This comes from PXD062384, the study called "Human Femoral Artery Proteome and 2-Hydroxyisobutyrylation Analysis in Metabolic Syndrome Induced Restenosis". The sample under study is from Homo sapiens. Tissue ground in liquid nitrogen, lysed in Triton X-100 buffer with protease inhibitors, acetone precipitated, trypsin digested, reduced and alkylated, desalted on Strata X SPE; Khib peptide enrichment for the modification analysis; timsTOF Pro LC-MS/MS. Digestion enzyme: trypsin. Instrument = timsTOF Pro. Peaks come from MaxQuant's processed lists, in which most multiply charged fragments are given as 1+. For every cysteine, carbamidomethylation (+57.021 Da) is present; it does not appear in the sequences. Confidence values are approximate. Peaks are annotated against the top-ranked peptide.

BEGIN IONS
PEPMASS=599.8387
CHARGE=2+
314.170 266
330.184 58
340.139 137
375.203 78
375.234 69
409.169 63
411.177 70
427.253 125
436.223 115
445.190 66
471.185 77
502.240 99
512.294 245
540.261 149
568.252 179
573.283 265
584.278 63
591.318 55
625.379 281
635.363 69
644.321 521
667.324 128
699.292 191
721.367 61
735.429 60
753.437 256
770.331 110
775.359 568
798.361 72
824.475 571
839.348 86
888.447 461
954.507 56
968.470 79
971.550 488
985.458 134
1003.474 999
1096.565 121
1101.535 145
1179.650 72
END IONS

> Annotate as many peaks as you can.
824.475 → y7
971.550 → y8
625.379 → y5
753.437 → y6
512.294 → y4
375.203 → b3
375.234 → y3
735.429 → y6-H2O

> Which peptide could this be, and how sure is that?
1. LNFAQIHTVR (99%)

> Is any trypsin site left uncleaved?
No.

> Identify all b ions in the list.
b3.